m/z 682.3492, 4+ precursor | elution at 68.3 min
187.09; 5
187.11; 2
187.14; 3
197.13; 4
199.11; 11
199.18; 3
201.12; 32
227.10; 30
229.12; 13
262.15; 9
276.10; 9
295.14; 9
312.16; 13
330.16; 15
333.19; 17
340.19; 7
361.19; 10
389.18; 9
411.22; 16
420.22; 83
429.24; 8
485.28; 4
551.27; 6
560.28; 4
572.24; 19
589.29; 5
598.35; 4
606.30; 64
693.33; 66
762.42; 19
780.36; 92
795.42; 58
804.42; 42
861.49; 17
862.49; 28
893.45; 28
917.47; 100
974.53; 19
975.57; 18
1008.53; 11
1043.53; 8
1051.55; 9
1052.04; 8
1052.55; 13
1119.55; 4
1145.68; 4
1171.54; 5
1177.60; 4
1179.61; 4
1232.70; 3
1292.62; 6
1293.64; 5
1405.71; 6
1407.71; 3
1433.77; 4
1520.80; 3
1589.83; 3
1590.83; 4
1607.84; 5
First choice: DLTVLDHTRPTALSSPELSSWSASR, firm, 99%
Molecular formula: C117H188N34O41
Calculated monoisotopic mass: 2725.3671 Da
Error: +0.2 ppm
Share of listed intensity explained: 76%
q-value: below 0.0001
Species: Mus musculus
Observed mass: 2725.368 Da
Order taken from the database: D1-L2, L5-R9, P10-L13, P16-E17, S24-R25
Ions assigned: 199.11: PT internal; 201.12: a2; 227.10: PE internal; 229.12: b2; 262.15: y2; 295.14: y5-NH3++; 312.16: b3-H2O; 330.16: b3; 333.19: y3; 340.19: PEL internal; 411.22: b4-H2O; 420.22: y4; 429.24: b4; 551.27: y10-H2O++; 560.28: y10++; 606.30: y5; 693.33: y6; 780.36: y7; 795.42: b15-H2O++; 804.42: b15++; 893.45: y8; 917.47: b17++; 1008.53: b19-H2O++; 1051.55: b9; 1052.04: b20-H2O++; 1119.55: y10; 1433.77: b13; 1520.80: b14; 1589.83: b15-H2O; 1590.83: b15-H2O M+1; 1607.84: b15

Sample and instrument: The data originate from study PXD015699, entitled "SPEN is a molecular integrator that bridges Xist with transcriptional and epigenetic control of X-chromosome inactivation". The sample was taken from Mus musculus. The sample: material: nuclear extract; extract: GFP-trap immunoprecipitate. Protease for the digest: trypsin. Acquisition details: instrument Q Exactive HF-X, fragmentation HCD.